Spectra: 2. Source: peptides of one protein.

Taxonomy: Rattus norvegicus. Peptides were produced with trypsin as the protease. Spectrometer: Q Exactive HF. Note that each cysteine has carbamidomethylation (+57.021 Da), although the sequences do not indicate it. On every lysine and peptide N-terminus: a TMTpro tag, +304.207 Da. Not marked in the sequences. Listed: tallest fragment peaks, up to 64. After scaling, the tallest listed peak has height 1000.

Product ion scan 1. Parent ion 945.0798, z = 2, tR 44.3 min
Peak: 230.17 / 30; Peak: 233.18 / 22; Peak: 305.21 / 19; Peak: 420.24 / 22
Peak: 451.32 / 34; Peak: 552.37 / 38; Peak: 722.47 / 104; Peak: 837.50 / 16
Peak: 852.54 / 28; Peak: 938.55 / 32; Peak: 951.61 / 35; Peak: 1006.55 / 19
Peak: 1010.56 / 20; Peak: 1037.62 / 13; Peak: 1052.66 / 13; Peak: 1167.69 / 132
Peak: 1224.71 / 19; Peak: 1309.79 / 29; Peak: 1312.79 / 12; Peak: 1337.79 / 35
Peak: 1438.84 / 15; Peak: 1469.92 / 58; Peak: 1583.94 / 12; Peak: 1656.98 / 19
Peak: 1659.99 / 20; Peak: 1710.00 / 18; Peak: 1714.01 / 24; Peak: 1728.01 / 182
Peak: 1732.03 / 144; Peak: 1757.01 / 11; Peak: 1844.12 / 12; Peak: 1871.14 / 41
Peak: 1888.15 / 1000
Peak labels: 451.32 (y1 +K); 552.37 (y2 +T); 722.47 (y4 +GI); 837.50 (y5 +D); 938.55 (y6 +T); 1037.62 (y7 +V); 1469.92 (y8 +K); 420.24 (b1 +D); 852.54 (b2 +K); 951.61 (b3 +V); 1052.66 (b4 +T); 1167.69 (b5 +D); 1224.71 (b6 +G); 1337.79 (b7 +I); 1438.84 (b8 +T); 1309.79 (a7); 305.21 (intact tag)
Interpretation: DKVTDGITK
Assignment confidence: 99%
Also possible: none close

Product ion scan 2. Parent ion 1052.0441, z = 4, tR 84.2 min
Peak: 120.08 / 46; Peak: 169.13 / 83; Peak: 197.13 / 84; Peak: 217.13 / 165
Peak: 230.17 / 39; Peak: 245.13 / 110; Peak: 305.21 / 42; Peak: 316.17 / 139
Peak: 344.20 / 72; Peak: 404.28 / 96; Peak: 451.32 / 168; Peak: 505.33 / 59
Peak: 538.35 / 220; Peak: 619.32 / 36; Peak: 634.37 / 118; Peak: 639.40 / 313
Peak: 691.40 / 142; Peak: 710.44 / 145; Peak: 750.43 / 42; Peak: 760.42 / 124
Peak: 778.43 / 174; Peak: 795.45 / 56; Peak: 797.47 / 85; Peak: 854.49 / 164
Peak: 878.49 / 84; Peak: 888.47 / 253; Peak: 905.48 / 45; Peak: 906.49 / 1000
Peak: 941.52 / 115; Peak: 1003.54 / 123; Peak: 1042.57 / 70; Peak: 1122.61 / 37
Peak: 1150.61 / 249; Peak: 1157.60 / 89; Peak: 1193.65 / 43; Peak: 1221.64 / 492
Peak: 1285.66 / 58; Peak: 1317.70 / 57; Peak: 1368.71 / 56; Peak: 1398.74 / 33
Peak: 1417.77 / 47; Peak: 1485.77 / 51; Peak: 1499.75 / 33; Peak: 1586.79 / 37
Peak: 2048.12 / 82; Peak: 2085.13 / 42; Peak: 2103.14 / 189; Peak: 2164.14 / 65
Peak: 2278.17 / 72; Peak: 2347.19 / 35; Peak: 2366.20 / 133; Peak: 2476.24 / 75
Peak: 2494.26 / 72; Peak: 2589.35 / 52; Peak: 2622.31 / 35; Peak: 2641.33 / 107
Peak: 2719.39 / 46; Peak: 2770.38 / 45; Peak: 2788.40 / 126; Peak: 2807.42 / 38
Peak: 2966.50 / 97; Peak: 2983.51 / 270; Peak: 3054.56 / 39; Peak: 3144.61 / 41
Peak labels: 451.32 (y1 +K); 538.35 (y2 +S); 639.40 (y3 +T); 710.44 (y4 +A); 797.47 (y5 +S); 854.49 (y6 +G); 941.52 (y7 +S); 1042.57 (y8 +T); 1157.60 (y9 +D); 1285.66 (y10 +Q); 1398.74 (y11 +L); 1485.77 (y12 +S); 2164.14 (y15 +DKM); 2366.20 (y17 +SD); 2494.26 (y18 +Q); 2641.33 (y19 +F); 2788.40 (y20 +F); 404.28 (b1 +V); 505.33 (b2 +T); 634.37 (b3 +E); 691.40 (b4 +G); 778.43 (b5 +S); 906.49 (b6 +Q); 1003.54 (b7 +P); 1150.61 (b8 +F); 1221.64 (b9 +A); 1417.77 (b11 +PV); 2589.35 (b18); 2807.42 (b20 +MS); 2476.24 (y18-H2O); 2770.38 (y20-H2O); 2966.50 (y22-H2O); 760.42 (b5-H2O); 888.47 (b6-H2O); 750.43 (a5); 878.49 (a6); 1122.61 (a8); 1193.65 (a9); 169.13 (int PV-CO); 197.13 (int PV); 217.13 (int PF-CO); 245.13 (int PF); 316.17 (int PFA); 344.20 (int PVF); 619.32 (int PVFFQ); 120.08 (F immonium); 305.21 (intact tag)
Interpretation: VTEGSQPFAPVFFQSDDKMSLQDTSGSATSK
Assignment confidence: 99%
Also possible: none close

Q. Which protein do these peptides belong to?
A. Microtubule-associated protein 2 (Map2, P15146).